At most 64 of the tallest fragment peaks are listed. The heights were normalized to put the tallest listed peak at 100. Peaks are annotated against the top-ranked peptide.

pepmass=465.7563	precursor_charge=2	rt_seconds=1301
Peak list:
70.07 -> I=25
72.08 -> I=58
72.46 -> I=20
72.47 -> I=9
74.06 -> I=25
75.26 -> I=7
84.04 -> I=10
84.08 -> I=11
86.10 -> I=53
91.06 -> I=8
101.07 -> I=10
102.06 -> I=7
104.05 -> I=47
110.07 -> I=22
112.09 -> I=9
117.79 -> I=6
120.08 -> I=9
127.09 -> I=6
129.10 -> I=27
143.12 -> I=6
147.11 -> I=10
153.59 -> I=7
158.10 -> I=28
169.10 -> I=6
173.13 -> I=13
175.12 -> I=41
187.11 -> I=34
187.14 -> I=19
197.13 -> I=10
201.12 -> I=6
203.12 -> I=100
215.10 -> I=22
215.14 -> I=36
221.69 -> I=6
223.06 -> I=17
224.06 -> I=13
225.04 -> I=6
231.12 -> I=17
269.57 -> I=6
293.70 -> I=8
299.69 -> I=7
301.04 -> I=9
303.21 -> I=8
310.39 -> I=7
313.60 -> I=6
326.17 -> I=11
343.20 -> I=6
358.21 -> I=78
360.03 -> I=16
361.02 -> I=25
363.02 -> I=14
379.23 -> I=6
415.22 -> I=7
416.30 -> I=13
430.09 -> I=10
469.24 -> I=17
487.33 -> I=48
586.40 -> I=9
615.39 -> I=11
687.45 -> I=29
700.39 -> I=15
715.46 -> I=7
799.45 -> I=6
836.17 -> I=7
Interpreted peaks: 147.11 (y1+) | 358.21 (y4+) | 700.39 (y7+) | 799.45 (y8+) | 231.12 (b2+) | 129.10 (y1-H2O+) | 187.11 (y2-NH3+) | 469.24 (y5-NH3+) | 203.12 (a2+) | 70.07 (P immonium) | 72.08 (V immonium) | 74.06 (T immonium) | 84.04 (Q-NH3 immonium) | 84.08 (K-NH3 immonium) | 86.10 (L/I immonium) | 101.07 (Q immonium) | 104.05 (M immonium)
Sequence: MVTIQPGGK
P(correct): 0.95
Monoisotopic mass: 929.5004 Da
Mass error: -2.6 ppm
Explained intensity: 47%
Bonds covered: 4 of 8
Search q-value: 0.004
Protein's organism: Nitrospira moscoviensis
Stretches of unproven order: T3-Q5, P6-G8

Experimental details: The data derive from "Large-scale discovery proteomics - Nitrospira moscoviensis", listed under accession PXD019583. Species sampled: Nitrospira moscoviensis. Recorded for this sample: run type: fraction series; strain: M-1; genome: NZ_CP011801.1; material: cells; medium: NOB mineral salts medium with nitrite; setting: membrane bioreactor, steady state; extract: soluble protein fraction, high pH reversed-phase fractionated; fraction: high pH fraction 4. Digestion was done with trypsin. The instrument used was Q Exactive.